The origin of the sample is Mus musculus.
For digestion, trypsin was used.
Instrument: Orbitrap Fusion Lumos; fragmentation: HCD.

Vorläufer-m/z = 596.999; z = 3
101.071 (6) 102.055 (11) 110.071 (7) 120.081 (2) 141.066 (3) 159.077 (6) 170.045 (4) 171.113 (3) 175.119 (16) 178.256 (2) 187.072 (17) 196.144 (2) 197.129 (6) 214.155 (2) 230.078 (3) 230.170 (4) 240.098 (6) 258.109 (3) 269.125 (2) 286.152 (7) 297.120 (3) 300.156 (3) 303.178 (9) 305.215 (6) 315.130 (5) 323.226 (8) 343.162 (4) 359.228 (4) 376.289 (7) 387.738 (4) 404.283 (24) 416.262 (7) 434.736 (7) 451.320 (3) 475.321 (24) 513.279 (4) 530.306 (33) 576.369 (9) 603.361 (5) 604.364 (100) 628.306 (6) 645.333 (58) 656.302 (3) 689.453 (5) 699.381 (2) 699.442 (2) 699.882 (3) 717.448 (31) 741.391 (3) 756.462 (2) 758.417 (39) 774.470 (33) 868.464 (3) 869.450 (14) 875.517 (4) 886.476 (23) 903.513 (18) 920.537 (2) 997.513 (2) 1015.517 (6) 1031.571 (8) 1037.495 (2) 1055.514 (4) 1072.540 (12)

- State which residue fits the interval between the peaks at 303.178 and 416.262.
  The peaks are 113.084 apart, matching leucine or isoleucine (L/I) with residue mass 113.084.

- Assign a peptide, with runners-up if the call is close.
  1. [+304.2071]-VAELGEQIDNLQR: 99%

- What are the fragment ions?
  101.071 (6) [imm. Q] 102.055 (11) [imm. E] 110.071 (7) [n/a] 120.081 (2) [n/a] 141.066 (3) [n/a] 159.077 (6) [internal GE-CO] 170.045 (4) [n/a] 171.113 (3) [internal LG] 175.119 (16) [y1] 178.256 (2) [n/a] 187.072 (17) [internal GE] 196.144 (2) [n/a] 197.129 (6) [n/a] 214.155 (2) [n/a] 230.078 (3) [internal DN] 230.170 (4) [n/a] 240.098 (6) [internal EQ-H2O] 258.109 (3) [internal EQ] 269.125 (2) [n/a] 286.152 (7) [y2-NH3] 297.120 (3) [internal GEQ-H2O] 300.156 (3) [internal ELG] 303.178 (9) [y2] 305.215 (6) [tag ion] 315.130 (5) [internal GEQ] 323.226 (8) [n/a] 343.162 (4) [internal IDN] 359.228 (4) [n/a] 376.289 (7) [a1] 387.738 (4) [n/a] 404.283 (24) [b1] 416.262 (7) [y3] 434.736 (7) [y7-H2O²⁺] 451.320 (3) [n/a] 475.321 (24) [b2] 513.279 (4) [y4-NH3] 530.306 (33) [y4] 576.369 (9) [a3] 603.361 (5) [n/a] 604.364 (100) [b3] 628.306 (6) [y5-NH3] 645.333 (58) [y5] 656.302 (3) [n/a] 689.453 (5) [a4] 699.381 (2) [n/a] 699.442 (2) [b4-H2O] 699.882 (3) [n/a] 717.448 (31) [b4] 741.391 (3) [y6-NH3] 756.462 (2) [b5-H2O] 758.417 (39) [y6] 774.470 (33) [b5] 868.464 (3) [y7-H2O] 869.450 (14) [y7-NH3] 875.517 (4) [a6] 886.476 (23) [y7] 903.513 (18) [b6] 920.537 (2) [n/a] 997.513 (2) [y8-H2O] 1015.517 (6) [y8] 1031.571 (8) [b7] 1037.495 (2) [n/a] 1055.514 (4) [y9-NH3] 1072.540 (12) [y9]